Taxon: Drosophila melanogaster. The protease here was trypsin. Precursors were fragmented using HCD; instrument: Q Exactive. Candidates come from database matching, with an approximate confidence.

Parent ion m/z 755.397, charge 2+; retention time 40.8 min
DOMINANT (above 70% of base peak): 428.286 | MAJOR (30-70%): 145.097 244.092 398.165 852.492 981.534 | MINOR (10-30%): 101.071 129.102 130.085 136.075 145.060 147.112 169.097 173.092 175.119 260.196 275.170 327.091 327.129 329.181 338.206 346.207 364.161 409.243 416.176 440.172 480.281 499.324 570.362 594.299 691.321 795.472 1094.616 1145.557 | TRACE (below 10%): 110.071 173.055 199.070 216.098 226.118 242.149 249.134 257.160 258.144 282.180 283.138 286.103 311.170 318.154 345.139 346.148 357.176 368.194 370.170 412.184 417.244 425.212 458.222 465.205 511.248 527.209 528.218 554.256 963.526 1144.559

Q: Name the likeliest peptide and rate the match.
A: TAN[+0.9840]GAIEGPQAAPAIK
Estimated confidence: 98%

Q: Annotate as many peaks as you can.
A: {"y1": 147.11, "y2": 260.20, "y4": 428.29, "y5": 499.32, "y6": 570.36, "y8": 795.47, "y9": 852.49, "y10": 981.53, "y11": 1094.62, "b2": 173.09, "b4": 345.14, "b5": 416.18, "y1-18": 129.10, "y1-17": 130.09, "y10-18": 963.53, "b4-18": 327.13, "b5-18": 398.17, "b6-18": 511.25, "a2": 145.10, "int N[+0.9840]G-28": 145.06, "int AP": 169.10, "int N[+0.9840]G": 173.06, "int PQ": 226.12, "int GAI": 242.15, "int AN[+0.9840]G": 244.09, "int PAI": 282.18, "int GPQ": 283.14, "int AAPA": 311.17, "int N[+0.9840]GAI": 357.18, "int PQAA": 368.19, "int EGPQ": 412.18, "Imm-Q": 101.07}

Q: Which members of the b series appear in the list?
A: b2, b4 and b5.

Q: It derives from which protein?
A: LP05054p (Dmel\CG3702, Q9VQX6), residues 617 to 632.